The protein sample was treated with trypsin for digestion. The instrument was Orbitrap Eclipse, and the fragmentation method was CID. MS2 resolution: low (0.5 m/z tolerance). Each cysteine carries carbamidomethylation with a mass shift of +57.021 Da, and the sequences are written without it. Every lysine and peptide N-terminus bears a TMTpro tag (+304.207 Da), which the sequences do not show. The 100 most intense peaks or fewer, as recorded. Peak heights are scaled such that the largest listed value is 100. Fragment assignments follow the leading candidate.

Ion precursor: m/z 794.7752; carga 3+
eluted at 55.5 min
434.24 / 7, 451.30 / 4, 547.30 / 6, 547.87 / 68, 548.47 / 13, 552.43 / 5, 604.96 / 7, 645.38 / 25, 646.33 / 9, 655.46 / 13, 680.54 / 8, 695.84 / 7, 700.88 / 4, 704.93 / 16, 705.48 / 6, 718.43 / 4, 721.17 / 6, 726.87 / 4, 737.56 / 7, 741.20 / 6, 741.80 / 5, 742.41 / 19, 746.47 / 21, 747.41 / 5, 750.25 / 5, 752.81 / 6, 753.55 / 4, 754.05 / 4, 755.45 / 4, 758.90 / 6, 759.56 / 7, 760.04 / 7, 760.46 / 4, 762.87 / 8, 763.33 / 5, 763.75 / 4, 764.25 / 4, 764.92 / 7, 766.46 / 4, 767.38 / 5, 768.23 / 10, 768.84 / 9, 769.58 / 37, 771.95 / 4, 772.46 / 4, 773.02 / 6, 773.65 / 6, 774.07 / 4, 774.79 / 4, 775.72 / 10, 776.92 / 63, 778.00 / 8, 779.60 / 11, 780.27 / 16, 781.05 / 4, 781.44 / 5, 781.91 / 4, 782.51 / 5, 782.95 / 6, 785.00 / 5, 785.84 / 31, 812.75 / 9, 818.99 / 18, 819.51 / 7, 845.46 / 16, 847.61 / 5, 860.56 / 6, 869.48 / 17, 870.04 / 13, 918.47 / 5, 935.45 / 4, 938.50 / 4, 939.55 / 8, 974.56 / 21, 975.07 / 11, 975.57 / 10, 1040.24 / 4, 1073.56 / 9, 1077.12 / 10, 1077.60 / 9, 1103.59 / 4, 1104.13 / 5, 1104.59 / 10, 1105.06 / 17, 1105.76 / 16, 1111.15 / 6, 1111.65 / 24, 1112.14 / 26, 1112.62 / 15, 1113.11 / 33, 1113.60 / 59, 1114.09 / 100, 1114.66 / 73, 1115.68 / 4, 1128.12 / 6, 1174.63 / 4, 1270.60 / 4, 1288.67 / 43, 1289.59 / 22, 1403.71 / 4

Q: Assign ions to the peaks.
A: [(645.38, "y7+"), (746.47, "y8+ +T"), (845.46, "y9+ +V"), (974.56, "y10+ +E"), (1073.56, "y11+ +V"), (1174.63, "y12+ +T"), (1288.67, "y14+ +GG"), (1403.71, "y15+ +D"), (975.07, "y17++ +LK"), (434.24, "b1+ +E"), (547.30, "b2+ +L"), (547.87, "b4++ +KD"), (655.46, "b7++ +GGT"), (704.93, "b8++ +V"), (769.58, "b9++ +E"), (818.99, "b10++ +V"), (869.48, "b11++ +T"), (1105.06, "b17++"), (1077.60, "b4-NH3+"), (646.33, "y7+ isotope"), (747.41, "y8+ isotope"), (1289.59, "y14+ isotope")]

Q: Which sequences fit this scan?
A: ELKDGGTVEVTPTSAGGR, 99%

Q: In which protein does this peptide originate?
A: ROK family transcriptional regulator (J4032_10410, A0ABY3WY79), residues 50 to 67 (not unique: other genes encoding it, 1).

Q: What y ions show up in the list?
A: y7, y8, y9, y10, y11, y12, y14, y15 and y17.

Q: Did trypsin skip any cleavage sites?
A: Cleavage was missed after K3, for a total of 1.

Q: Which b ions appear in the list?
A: b1, b2, b4, b7, b8, b9, b10, b11 and b17.